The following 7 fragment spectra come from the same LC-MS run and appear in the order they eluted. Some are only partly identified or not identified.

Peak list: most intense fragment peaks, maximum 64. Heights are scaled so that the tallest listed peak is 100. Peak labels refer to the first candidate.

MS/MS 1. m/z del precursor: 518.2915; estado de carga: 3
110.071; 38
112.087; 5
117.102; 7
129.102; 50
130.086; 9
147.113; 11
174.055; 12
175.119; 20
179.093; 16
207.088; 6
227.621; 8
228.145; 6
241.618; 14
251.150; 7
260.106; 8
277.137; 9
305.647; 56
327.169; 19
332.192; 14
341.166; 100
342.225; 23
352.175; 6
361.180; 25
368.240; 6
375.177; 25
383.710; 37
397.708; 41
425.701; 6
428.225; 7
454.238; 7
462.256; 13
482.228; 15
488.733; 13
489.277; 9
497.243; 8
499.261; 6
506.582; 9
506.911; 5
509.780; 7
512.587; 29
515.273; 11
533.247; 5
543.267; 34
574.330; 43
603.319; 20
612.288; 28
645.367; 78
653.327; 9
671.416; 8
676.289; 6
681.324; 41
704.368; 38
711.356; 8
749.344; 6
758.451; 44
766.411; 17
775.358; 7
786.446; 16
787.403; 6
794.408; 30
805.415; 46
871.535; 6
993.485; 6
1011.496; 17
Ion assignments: 147.113 = y(1), 332.192 = y(4), 574.330 = y(7), 645.367 = y(8), 758.451 = y(9), 871.535 = y(10), 482.228 = b(4), 241.618 = b(4)^2+, 277.137 = b(5)^2+, 305.647 = b(6)^2+, 681.324 = b(7), 341.166 = b(7)^2+, 794.408 = b(8), 397.708 = b(8)^2+, 129.102 = y(1)-H2O, 130.086 = y(1)-NH3, 653.327 = a(7), 766.411 = a(8), 110.071 = imm. H, 112.087 = imm. R-NH3
Ranked matches:
1. RMGHAGAIIAGGKGGAK via the M+1 peak (prob. 99%)
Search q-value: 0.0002

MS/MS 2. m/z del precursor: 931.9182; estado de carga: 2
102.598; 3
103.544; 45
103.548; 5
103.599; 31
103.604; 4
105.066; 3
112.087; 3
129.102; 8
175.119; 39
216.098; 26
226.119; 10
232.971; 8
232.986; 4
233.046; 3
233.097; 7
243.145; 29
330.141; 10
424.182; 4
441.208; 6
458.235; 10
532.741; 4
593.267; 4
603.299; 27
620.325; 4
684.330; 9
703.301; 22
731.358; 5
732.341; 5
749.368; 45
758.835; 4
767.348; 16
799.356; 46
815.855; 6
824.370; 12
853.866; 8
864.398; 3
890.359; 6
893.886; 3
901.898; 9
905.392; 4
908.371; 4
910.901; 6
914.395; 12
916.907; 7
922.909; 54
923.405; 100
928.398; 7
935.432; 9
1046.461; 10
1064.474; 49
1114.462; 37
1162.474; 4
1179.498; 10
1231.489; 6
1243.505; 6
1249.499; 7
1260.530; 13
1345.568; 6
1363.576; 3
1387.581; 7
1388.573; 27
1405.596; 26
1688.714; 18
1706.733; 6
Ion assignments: 175.119 = y(1), 620.325 = y(4), 749.368 = y(5), 864.398 = y(6), 935.432 = y(7), 1064.474 = y(8), 532.741 = y(8)^2+, 1179.498 = y(9), 1405.596 = y(11), 703.301 = y(11)^2+, 767.348 = y(12)^2+, 824.370 = y(13)^2+, 216.098 = b(2), 330.141 = b(3), 458.235 = b(4), 684.330 = b(6), 799.356 = b(7), 928.398 = b(8), 1114.462 = b(10), 1243.505 = b(11), 1688.714 = b(14), 603.299 = y(4)-NH3, 731.358 = y(5)-H2O, 732.341 = y(5)-NH3, 1046.461 = y(8)-H2O, 1162.474 = y(9)-NH3, 1387.581 = y(11)-H2O, 1388.573 = y(11)-NH3, 758.835 = y(12)-NH3^2+, 815.855 = y(13)-NH3^2+, 441.208 = b(4)-NH3, 922.909 = p-H2O^2+, 923.405 = p-NH3^2+, 243.145 = int NK, 112.087 = imm. R-NH3
Ranked matches:
1. SQNKPEDEADEW[Dioxidation]ARR (prob. 85%)
2. other (prob. 15%)
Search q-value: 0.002

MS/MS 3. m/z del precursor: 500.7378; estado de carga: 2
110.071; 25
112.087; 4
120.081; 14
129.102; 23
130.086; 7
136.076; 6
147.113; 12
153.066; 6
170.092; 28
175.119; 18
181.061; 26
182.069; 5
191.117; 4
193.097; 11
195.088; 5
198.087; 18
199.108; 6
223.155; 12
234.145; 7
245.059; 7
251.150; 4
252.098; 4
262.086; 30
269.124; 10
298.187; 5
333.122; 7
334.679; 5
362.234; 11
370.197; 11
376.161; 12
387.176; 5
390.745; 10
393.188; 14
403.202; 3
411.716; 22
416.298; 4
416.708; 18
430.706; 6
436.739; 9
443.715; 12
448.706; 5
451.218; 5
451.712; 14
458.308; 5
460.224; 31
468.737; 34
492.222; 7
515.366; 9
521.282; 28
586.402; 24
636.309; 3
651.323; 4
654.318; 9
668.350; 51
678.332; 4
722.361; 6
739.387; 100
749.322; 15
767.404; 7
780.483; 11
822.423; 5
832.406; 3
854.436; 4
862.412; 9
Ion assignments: 175.119 = y(1), 393.188 = y(2), 521.282 = y(3), 668.350 = y(4), 334.679 = y(4)^2+, 739.387 = y(5), 370.197 = y(5)^2+, 443.715 = y(6)^2+, 262.086 = b(2), 333.122 = b(3), 376.161 = y(2)-NH3, 651.323 = y(4)-NH3, 722.361 = y(5)-NH3, 822.423 = y(6)-CH4SO, 411.716 = y(6)-CH4SO^2+, 198.087 = b(2)-CH4SO, 245.059 = b(2)-NH3, 269.124 = b(3)-CH4SO, 468.737 = p-CH4SO^2+, 492.222 = p-NH3^2+, 112.087 = imm. R-NH3, 120.081 = imm. F
Ranked matches:
1. NM[Oxidation]AFKW[Dioxidation]R (prob. 90%)
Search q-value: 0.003

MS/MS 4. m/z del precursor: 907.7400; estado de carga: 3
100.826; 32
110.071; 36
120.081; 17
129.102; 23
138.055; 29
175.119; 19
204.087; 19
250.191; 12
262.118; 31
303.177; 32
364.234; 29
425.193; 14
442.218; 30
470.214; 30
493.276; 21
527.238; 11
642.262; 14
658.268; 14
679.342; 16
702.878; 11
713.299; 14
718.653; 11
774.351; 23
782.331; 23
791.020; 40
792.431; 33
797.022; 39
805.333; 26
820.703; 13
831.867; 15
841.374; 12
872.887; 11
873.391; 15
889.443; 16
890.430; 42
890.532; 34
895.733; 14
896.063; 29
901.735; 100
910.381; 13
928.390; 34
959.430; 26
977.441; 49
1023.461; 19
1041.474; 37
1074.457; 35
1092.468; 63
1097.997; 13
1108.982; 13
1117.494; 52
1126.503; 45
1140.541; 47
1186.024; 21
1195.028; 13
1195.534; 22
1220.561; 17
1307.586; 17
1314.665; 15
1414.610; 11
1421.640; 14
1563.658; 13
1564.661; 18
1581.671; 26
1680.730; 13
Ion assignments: 175.119 = y(1), 303.177 = y(2), 977.441 = y(9), 1092.468 = y(10), 1220.561 = y(11), 1307.586 = y(12), 1421.640 = y(13), 1581.671 = y(14), 1680.730 = y(15), 1097.997 = y(20)^2+, 1126.503 = y(21)^2+, 1195.028 = y(22)^2+, 797.022 = y(22)^3+, 820.703 = y(23)^3+, 262.118 = b(2), 470.214 = b(4), 527.238 = b(5), 642.262 = b(6), 713.299 = b(7), 928.390 = b(9), 1041.474 = b(10), 1140.541 = b(11), 1414.610 = b(13), 872.887 = b(16)^2+, 774.351 = y(6)-H2O, 959.430 = y(9)-H2O, 1074.457 = y(10)-H2O, 1563.658 = y(14)-H2O, 782.331 = y(14)-H2O^2+, 831.867 = y(15)-H2O^2+, 1117.494 = y(21)-H2O^2+, 1186.024 = y(22)-H2O^2+, 910.381 = b(9)-H2O, 1023.461 = b(10)-H2O, 442.218 = a(4), 901.735 = p-H2O^3+, 110.071 = imm. H, 120.081 = imm. F, 873.391 = b(16)^2+ isotope, 1195.534 = y(22)^2+ isotope, 1564.661 = y(14)-H2O isotope
Ranked matches:
1. FNAHGDANTIVC[Carbamidomethyl]NSKDGGAW[Oxidation]GTEQR (prob. 65%)
2. other (prob. 35%)

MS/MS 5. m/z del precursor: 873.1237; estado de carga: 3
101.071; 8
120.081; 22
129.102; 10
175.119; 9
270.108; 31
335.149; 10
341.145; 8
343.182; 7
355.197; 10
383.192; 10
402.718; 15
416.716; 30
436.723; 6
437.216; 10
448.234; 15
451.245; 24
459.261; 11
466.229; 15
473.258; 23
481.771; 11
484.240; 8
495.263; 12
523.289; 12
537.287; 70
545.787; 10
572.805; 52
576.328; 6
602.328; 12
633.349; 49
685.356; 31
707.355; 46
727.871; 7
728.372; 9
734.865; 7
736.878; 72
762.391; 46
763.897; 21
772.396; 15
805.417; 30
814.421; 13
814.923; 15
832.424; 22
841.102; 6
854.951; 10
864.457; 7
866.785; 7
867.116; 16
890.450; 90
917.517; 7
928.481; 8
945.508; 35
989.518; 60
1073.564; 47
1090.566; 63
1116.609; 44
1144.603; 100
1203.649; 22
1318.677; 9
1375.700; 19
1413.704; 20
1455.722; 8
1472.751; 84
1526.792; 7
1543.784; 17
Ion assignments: 175.119 = y(1), 335.149 = y(2), 448.234 = y(3), 576.328 = y(4), 633.349 = y(5), 762.391 = y(6), 890.450 = y(7), 989.518 = y(8), 495.263 = y(8)^2+, 1090.566 = y(9), 545.787 = y(9)^2+, 1203.649 = y(10), 602.328 = y(10)^2+, 1318.677 = y(11), 1375.700 = y(12), 1472.751 = y(13), 736.878 = y(13)^2+, 1543.784 = y(14), 772.396 = y(14)^2+, 451.245 = b(3), 685.356 = b(5), 343.182 = b(5)^2+, 832.424 = b(6), 416.716 = b(6)^2+, 945.508 = b(7), 473.258 = b(7)^2+, 1073.564 = b(8), 537.287 = b(8)^2+, 1144.603 = b(9), 572.805 = b(9)^2+, 1413.704 = b(12), 707.355 = b(12)^2+, 1526.792 = b(13), 763.897 = b(13)^2+, 814.421 = b(14)^2+, 436.723 = y(7)-H2O^2+, 437.216 = y(7)-NH3^2+, 1455.722 = y(13)-NH3, 727.871 = y(13)-H2O^2+, 728.372 = y(13)-NH3^2+, 928.481 = b(7)-NH3, 805.417 = b(14)-H2O^2+, 854.951 = b(15)-H2O^2+, 917.517 = a(7), 1116.609 = a(9), 866.785 = p-H2O^3+, 867.116 = p-NH3^3+, 270.108 = int PGD, 341.145 = int APGD, 383.192 = int PGDL, 484.240 = int PGDLT, 101.071 = imm. Q, 120.081 = imm. F, 814.923 = b(14)^2+ isotope
Ranked matches:
1. FFRPHFLQAPGDLTVQEGKLC[Carbamidomethyl]R via the M+1 peak (prob. 99%)
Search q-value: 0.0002

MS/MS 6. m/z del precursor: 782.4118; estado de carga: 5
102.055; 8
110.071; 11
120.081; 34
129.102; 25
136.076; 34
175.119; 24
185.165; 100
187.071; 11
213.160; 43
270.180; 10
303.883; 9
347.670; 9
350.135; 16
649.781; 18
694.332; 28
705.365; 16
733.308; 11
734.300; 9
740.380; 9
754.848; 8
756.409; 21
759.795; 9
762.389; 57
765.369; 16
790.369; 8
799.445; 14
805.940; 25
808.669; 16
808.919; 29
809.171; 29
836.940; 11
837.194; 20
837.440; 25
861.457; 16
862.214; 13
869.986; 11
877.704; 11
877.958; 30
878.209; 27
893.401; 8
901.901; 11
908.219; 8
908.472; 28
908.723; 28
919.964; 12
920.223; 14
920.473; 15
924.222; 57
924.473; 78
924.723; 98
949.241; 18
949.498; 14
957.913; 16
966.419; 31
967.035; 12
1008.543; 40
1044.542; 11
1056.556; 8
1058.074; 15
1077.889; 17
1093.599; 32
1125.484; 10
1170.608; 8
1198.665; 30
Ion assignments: 175.119 = y(1), 756.409 = y(13)^2+, 805.940 = y(14)^2+, 869.986 = y(15)^2+, 1008.543 = y(18)^2+, 1058.074 = y(19)^2+, 1093.599 = y(20)^2+, 1198.665 = y(22)^2+, 799.445 = y(22)^3+, 1077.889 = y(29)^3+, 213.160 = b(2), 270.180 = b(3), 185.165 = a(2), 350.135 = int GEY, 102.055 = imm. E, 110.071 = imm. H, 136.076 = imm. Y
Ranked matches:
1. IVGEYLTGM[Oxidation]HHQQPIAVGGYKVTLGQMHGLLTERR via the M+2 peak (prob. 85%)
2. other (prob. 15%)
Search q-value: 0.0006

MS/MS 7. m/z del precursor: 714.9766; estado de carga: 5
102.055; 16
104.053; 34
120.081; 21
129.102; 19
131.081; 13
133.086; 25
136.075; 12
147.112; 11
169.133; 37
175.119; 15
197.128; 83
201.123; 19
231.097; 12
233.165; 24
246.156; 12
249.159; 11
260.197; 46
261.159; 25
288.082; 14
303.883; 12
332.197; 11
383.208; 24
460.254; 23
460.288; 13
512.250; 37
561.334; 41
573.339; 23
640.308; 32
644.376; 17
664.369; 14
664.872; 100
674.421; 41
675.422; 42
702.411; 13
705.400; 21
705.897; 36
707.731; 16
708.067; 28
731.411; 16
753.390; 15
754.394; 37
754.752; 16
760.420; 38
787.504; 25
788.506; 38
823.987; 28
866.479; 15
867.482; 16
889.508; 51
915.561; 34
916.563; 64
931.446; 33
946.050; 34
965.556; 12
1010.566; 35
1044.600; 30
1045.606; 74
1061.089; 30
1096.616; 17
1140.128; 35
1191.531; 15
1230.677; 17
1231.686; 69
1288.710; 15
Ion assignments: 147.112 = y(1), 260.197 = y(2), 866.479 = y(7), 965.556 = y(8), 823.987 = y(14)^2+, 889.508 = y(15)^2+, 946.050 = y(16)^2+, 1010.566 = y(17)^2+, 1061.089 = y(18)^2+, 707.731 = y(18)^3+, 1096.616 = y(19)^2+, 731.411 = y(19)^3+, 1140.128 = y(20)^2+, 760.420 = y(20)^3+, 261.159 = b(2), 332.197 = b(3), 460.254 = b(4), 573.339 = b(5), 644.376 = b(6), 931.446 = b(9), 1191.531 = b(11), 129.102 = y(1)-H2O, 233.165 = a(2), 288.082 = int GDD, 102.055 = imm. E, 104.053 = imm. M, 120.081 = imm. F, 708.067 = y(18)^3+ isotope, 867.482 = y(7) isotope
Ranked matches:
1. LFAQLAGDDMEVSATELMNILNKVVTRHPDLK via the M+2 peak (prob. 99%)
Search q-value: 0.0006

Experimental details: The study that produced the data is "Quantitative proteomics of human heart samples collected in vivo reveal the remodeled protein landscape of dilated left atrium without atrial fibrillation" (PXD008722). Organism(s): Homo sapiens. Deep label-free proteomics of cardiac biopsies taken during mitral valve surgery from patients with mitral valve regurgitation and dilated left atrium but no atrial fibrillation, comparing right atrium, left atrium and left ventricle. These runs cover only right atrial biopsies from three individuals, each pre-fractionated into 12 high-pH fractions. Proteins were cut into peptides with trypsin. Fragmentation by HCD; spectra measured on Q Exactive.